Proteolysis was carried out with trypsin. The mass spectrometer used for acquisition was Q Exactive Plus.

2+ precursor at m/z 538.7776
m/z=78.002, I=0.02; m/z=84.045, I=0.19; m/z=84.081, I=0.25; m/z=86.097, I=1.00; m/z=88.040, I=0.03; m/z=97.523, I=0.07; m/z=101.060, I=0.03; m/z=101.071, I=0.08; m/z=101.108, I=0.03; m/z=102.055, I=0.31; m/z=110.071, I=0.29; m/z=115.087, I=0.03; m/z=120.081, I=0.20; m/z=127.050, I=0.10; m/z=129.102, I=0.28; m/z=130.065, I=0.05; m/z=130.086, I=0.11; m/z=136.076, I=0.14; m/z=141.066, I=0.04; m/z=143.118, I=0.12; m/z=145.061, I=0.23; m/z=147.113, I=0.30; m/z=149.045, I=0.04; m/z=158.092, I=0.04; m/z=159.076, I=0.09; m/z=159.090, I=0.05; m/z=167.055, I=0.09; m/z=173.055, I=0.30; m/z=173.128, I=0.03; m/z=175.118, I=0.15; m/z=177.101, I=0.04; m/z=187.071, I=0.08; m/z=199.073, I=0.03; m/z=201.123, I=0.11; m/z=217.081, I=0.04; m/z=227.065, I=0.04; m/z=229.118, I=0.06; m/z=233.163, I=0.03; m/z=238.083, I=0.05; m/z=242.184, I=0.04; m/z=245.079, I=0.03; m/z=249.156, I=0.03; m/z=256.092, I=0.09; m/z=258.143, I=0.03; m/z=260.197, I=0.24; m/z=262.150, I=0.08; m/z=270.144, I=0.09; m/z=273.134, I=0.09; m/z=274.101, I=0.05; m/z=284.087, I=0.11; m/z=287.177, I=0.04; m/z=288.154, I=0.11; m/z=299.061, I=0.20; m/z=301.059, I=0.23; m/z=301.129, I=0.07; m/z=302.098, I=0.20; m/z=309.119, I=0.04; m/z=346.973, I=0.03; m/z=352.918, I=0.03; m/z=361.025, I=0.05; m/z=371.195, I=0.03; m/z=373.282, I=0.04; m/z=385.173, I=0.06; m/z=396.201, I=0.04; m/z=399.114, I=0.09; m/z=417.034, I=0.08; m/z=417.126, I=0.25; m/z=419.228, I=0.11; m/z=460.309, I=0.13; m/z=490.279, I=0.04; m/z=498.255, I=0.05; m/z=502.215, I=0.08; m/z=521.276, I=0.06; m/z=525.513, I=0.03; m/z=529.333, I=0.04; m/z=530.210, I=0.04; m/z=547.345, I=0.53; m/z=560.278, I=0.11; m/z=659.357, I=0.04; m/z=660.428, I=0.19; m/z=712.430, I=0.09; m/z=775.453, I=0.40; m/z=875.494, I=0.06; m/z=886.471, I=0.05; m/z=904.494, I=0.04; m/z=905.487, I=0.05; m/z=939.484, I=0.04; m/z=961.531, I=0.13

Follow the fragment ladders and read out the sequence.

The 2+ precursor ion, m/z 538.7776, has neutral mass 1075.541 Da.

y series, read from the C-terminus, starting from water plus a proton (19.018):
y1 147.113: +128.095 = K
y2 260.197: +113.084 = L/I
y3 373.282: +113.085 = L/I
y4 460.309: +87.027 = S
y5 547.345: +87.036 = S
y6 660.428: +113.083 = L/I
y7 775.453: +115.025 = D
y8 904.494: +129.041 = E
y9 961.531: +57.037 = G
Spacing between the final y ion and MH+: 115.02 = a mass that would fit D

Stepping through the b ions from the N-terminus, beginning from a proton (1.007):
b2 173.055: +172.048 = a gap that fits D + G (order open)
b3 302.098: +129.043 = E
b4 417.126: +115.028 = D
b5 530.210: +113.084 = L/I

That gives {115.02}GEDLSSLLK; these steps do not settle the rest. Mass does not tell L from I, so L stands for either.

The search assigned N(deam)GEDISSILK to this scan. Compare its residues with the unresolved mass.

115.02 Da is N(deam), whose residues add up to 115.027.
Whole peptide: calculated 1075.540 Da, measured 1075.541.

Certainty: 0.99
Peak identities: 147.113 y1 +K, 260.197 y2 +L, 373.282 y3 +I, 460.309 y4 +S, 547.345 y5 +S, 660.428 y6 +I, 775.453 y7 +D, 904.494 y8 +E, 961.531 y9 +G, 173.055 b2 +N(deam)G, 302.098 b3 +E, 417.126 b4 +D, 530.210 b5 +I, 129.102 y1-H2O, 130.086 y1-NH3, 242.184 y2-H2O, 529.333 y5-H2O, 284.087 b3-H2O, 399.114 b4-H2O, 88.040 a1, 145.061 a2, 274.101 a3, 502.215 a5, 159.076 GE-CO internal, 173.128 IS-CO internal, 187.071 GE internal, 201.123 IS internal, 217.081 ED-CO internal, 227.065 ED-H2O internal, 229.118 DI internal, 245.079 ED internal, 270.144 ISS-H2O internal, 288.154 ISS internal, 84.045 immonium E-H2O, 84.081 immonium K-NH3, 86.097 immonium L/I, 101.108 immonium K, 102.055 immonium E